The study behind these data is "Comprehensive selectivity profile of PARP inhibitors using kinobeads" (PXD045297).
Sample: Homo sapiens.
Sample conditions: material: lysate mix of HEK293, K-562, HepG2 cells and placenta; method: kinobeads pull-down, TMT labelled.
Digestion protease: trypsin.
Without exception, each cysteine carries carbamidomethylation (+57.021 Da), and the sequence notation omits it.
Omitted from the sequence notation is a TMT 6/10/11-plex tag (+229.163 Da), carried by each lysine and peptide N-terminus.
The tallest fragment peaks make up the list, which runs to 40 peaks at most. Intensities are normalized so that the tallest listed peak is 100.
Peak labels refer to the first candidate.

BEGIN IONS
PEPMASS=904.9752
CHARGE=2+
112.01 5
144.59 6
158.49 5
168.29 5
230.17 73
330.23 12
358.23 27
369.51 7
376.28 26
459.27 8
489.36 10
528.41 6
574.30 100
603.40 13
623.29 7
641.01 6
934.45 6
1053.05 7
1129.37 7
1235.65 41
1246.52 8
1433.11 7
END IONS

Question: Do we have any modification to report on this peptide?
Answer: The answer is no.

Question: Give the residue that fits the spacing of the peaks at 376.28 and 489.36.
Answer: Observed difference: 113.08. Matching residue: leucine or isoleucine (L/I). Residue mass: 113.08.

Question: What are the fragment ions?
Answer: 376.28 y1, 489.36 y2, 603.40 y3, 1235.65 y8, 358.23 b1, 459.27 b2, 574.30 b3, 330.23 a1, 230.17 cleaved tag

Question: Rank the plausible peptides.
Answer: QTDPYQEDNLK
Chance of being right: 0.99
Competing matches: none close

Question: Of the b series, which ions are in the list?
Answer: b1, b2 and b3.

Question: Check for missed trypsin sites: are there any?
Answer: No, none.